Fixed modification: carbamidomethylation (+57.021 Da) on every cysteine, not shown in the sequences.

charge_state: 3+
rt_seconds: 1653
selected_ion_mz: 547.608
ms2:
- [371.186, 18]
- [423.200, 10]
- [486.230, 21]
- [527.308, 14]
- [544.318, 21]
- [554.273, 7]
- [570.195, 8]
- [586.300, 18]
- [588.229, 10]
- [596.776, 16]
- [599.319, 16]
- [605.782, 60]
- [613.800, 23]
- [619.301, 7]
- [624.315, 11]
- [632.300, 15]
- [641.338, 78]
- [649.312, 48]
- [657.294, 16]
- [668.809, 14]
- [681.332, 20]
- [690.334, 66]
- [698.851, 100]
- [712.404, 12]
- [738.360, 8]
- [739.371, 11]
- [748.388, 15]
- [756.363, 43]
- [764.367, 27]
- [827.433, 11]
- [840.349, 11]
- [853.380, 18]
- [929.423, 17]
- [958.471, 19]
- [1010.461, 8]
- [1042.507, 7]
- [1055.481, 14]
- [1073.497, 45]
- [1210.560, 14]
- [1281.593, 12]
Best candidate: LFVAHDMDLIDHSK
Chance of being right: 99%
Modified residues: none; Calculated mass: 1639.8028 Da; Bonds covered: 9 of 13; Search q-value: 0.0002; Observed mass: 1639.802 Da; Residues whose order the peaks leave open: F2-V3, D11-K14
Identified fragments:
y4 486.230
y5 599.319
y6 712.404
y7 827.433
y8 958.471
y9 1073.497
y10 1210.560
y10^2+ 605.782
y11 1281.593
y13^2+ 764.367
b8 929.423
b9 1042.507
y9-H2O 1055.481
y10-H2O^2+ 596.776
y11-H2O^2+ 632.300
int. VAHD 423.200

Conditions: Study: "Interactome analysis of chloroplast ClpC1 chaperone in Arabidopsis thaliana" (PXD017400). Sample organism: Arabidopsis thaliana. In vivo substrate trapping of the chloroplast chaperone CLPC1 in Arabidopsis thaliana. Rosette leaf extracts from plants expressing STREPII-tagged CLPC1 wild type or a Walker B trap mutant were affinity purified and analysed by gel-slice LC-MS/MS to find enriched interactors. Conditions of this sample: material: rosette leaf, StrepTactin affinity eluate. Protease for the digest: trypsin. The instrument was Q Exactive.